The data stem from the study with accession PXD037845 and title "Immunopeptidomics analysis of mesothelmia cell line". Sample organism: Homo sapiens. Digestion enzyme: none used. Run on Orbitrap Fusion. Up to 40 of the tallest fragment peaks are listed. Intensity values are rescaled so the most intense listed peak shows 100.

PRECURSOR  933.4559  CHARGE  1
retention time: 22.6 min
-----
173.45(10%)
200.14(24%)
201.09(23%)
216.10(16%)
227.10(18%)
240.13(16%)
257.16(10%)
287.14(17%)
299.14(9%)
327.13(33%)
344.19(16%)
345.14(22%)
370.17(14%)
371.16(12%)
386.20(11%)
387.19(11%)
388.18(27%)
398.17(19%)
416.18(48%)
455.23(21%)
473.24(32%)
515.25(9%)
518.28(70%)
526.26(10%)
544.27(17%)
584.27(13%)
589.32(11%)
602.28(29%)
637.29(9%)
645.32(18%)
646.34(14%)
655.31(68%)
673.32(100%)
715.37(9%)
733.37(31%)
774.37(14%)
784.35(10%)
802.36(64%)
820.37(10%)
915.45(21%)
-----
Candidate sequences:
#1 AESGAKEEL: very high, 99%
Modifications: none
Theoretical neutral mass: 932.4451 Da
Backbone bonds with an ion: 7 of 8
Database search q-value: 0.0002
Protein match: Myristoylated alanine-rich C-kinase substrate (MARCKS, P29966)
Ions assigned:
m/z 200.14: internal AK
m/z 201.09: b2
m/z 216.10: internal SGA
m/z 257.16: internal GAK
m/z 327.13: b4-H2O
m/z 344.19: internal SGAK
m/z 345.14: b4
m/z 386.20: internal GAKE
m/z 387.19: internal KEE
m/z 388.18: a5
m/z 398.17: b5-H2O
m/z 416.18: b5
m/z 518.28: y4
m/z 526.26: b6-H2O
m/z 544.27: b6
m/z 589.32: y5
m/z 645.32: a7
m/z 646.34: y6
m/z 655.31: b7-H2O
m/z 673.32: b7
m/z 715.37: y7-H2O
m/z 733.37: y7
m/z 774.37: a8
m/z 784.35: b8-H2O
m/z 802.36: b8
m/z 915.45: p-H2O